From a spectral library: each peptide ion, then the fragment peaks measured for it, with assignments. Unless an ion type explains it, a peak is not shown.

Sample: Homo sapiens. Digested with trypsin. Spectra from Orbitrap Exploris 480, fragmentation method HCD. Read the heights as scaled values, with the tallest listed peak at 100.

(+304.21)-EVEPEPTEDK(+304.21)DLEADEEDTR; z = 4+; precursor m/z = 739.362
- 171.113 11 = internal-PT-CO
- 175.119 9 = y1
- 181.097 7 = internal-PT-H2O
- 199.108 28 = internal-PT
- 227.102 21 = internal-EP
- 276.166 60 = y2
- 305.214 9 = cleaved tag
- 391.194 4 = y3
- 406.262 6 = a1
- 434.257 42 = b1
- 443.177 4 = internal-PTED
- 505.330 6 = a2
- 520.236 6 = y4
- 533.325 41 = b2
- 548.336 6 = internal-DK(+304.21)
- 634.373 11 = a3
- 649.279 17 = y5
- 662.368 100 = b3
- 764.306 9 = y6
- 792.405 5 = internal-EDK(+304.21)D
- 812.902 6 = y11 2+
- 835.342 18 = y7
- 860.468 8 = a5
- 888.463 28 = b5
- 934.936 5 = y13 2+
- 964.385 17 = y8
- 985.459 5 = y14 2+
- 1033.987 14 = y15 2+
- 1077.469 14 = y9
- 1192.498 6 = y10
Chance of being right: 99%

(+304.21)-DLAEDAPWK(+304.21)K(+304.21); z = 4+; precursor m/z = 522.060
- 159.092 8 = imm. W
- 187.071 11 = internal-DA
- 201.087 7 = internal-AE
- 227.066 11 = internal-ED-H2O
- 245.077 8 = internal-ED
- 305.214 20 = cleaved tag
- 389.590 5 = y4 3+
- 420.241 36 = b1
- 442.315 33 = y2 2+
- 451.320 100 = y1
- 533.325 61 = b2
- 535.355 29 = y3 2+
- 576.367 6 = a3
- 583.880 40 = y4 2+
- 604.362 48 = b3
- 733.405 12 = b4
- 848.431 33 = b5
Chance of being right: 99%

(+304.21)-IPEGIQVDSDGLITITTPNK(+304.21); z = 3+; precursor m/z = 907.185
- 197.128 12 = internal-IT-H2O
- 215.139 10 = internal-IT
- 242.150 16 = internal-IQ
- 305.215 23 = cleaved tag
- 390.304 16 = a1
- 418.299 100 = b1
- 451.320 50 = y1
- 565.364 9 = y2
- 644.407 22 = y3-H2O
- 662.416 75 = y3
- 701.415 28 = b4
- 763.463 14 = y4
- 814.500 30 = b5
- 864.510 16 = y5
- 942.560 22 = b6
- 1041.627 8 = b7
- 1415.732 8 = b11
Chance of being right: 99%

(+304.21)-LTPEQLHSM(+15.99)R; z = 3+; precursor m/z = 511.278
- 110.071 81 = imm. H
- 112.087 9 = imm. R-NH3
- 158.092 8 = y1-NH3
- 175.119 38 = y1
- 199.108 16 = internal-TP
- 227.102 16 = internal-PE
- 241.627 17 = y4-CH4SO 2+
- 251.150 8 = internal-LH
- 258.156 7 = y2-CH4SO
- 273.626 8 = y4 2+
- 305.214 34 = cleaved tag
- 345.188 31 = y3-CH4SO
- 355.161 12 = internal-PEQ
- 390.304 17 = a1
- 409.186 12 = y3
- 418.298 62 = b1
- 482.247 57 = y4-CH4SO
- 501.336 25 = b2-H2O
- 519.346 100 = b2
- 546.245 14 = y4
- 595.331 32 = y5-CH4SO
- 723.389 24 = y6-CH4SO
- 745.442 28 = b4
- 852.431 11 = y7-CH4SO
- 873.499 16 = b5
- 949.484 25 = y8-CH4SO
Chance of being right: 99%

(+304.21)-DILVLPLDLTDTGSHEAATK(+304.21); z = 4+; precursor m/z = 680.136
- 110.071 31 = imm. H
- 183.149 23 = internal-LP-CO
- 211.144 10 = internal-LP
- 305.214 21 = cleaved tag
- 326.171 27 = internal-PLD
- 420.241 22 = b1
- 451.320 100 = y1
- 533.325 37 = b2
- 552.368 16 = y2
- 623.404 13 = y3
- 646.409 75 = b3
- 694.442 19 = y4
- 745.478 62 = b4
- 823.485 11 = y5
- 858.561 17 = b5
Chance of being right: 99%